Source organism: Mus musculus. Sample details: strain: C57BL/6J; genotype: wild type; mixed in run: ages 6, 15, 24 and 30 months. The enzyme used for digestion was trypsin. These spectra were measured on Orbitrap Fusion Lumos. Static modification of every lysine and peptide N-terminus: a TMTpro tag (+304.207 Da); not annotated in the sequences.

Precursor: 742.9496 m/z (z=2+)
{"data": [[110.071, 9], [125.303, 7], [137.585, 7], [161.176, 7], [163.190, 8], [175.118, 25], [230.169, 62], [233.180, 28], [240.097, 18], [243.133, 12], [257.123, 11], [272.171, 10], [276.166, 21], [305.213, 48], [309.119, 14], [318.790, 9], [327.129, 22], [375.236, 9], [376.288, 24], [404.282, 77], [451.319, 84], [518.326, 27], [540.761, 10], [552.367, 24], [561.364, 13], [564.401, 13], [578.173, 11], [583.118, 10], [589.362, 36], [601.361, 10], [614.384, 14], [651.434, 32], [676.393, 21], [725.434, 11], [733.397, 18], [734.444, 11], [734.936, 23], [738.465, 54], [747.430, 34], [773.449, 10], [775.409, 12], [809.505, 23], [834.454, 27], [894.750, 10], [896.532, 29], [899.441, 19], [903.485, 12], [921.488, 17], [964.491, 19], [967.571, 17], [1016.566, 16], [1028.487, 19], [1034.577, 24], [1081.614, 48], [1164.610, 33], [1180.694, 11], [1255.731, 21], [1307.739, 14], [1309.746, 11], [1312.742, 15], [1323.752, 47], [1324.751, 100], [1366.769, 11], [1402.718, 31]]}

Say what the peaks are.
451.319 is y1 +K, 564.401 is y2 +L, 651.434 is y3 +S, 738.465 is y4 +S, 809.505 is y5 +A, 896.532 is y6 +S, 967.571 is y7 +A, 1081.614 is y8 +N, 404.282 is b1 +V, 518.326 is b2 +N, 589.362 is b3 +A, 676.393 is b4 +S, 747.430 is b5 +A, 834.454 is b6 +S, 921.488 is b7 +S, 1034.577 is b8 +L, 903.485 is b7-18, 1016.566 is b8-18, 376.288 is a1, 561.364 is a3, 305.213 is whole tag

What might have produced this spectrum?
VNASASSLK (confidence 99%)